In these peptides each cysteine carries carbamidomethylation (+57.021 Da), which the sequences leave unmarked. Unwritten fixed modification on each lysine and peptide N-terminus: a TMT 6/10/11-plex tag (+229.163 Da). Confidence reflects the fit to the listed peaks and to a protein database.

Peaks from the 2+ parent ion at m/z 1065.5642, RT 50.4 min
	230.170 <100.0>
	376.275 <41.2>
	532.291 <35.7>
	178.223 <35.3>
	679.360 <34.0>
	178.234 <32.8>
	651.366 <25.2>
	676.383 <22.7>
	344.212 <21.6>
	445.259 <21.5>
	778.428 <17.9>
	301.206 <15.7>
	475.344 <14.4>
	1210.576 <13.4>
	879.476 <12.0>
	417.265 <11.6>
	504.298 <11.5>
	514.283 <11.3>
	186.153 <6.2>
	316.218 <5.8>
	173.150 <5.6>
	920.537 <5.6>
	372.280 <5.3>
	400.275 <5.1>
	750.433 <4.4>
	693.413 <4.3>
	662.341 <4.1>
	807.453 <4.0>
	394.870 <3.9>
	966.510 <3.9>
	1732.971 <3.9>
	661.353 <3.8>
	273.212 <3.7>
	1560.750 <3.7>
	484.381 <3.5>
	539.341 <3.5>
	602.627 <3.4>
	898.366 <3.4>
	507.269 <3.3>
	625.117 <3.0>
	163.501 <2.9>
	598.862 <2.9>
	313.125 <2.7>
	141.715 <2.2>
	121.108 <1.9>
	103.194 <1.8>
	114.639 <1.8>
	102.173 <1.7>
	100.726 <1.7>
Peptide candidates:
1. NTSFVTSEDLNW[+31.9898]VK - probable
Chemical formula: C89[13C]8H150N20[15N]2O31 | Precursor error: +4.3 ppm | Intensity explained: 72% | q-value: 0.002 | From protein: Piwi-like RNA-mediated gene silencing 2 (Piwil2, A0ABK0L723) | Location: 609-622 | Organism: Rattus norvegicus | Residues the ladder does not order: E8-D9
Assigned peaks:
ion	m/z
cleaved tag	230.170
y1	376.275
b3	532.291
b4	679.360
a4	651.366
y3-NH3	676.383
b1	344.212
b2	445.259
b5	778.428
y2	475.344
b9	1210.576
b6	879.476
a2	417.265
a3	504.298
b3-H2O	514.283
a1	316.218
y5	920.537
a5	750.433
y3	693.413
y4	807.453
b7	966.510
b4-H2O	661.353

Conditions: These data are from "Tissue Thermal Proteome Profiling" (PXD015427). The sample material stems from Rattus norvegicus. Digestion enzyme: trypsin. MS/MS on Q Exactive, fragmentation by HCD.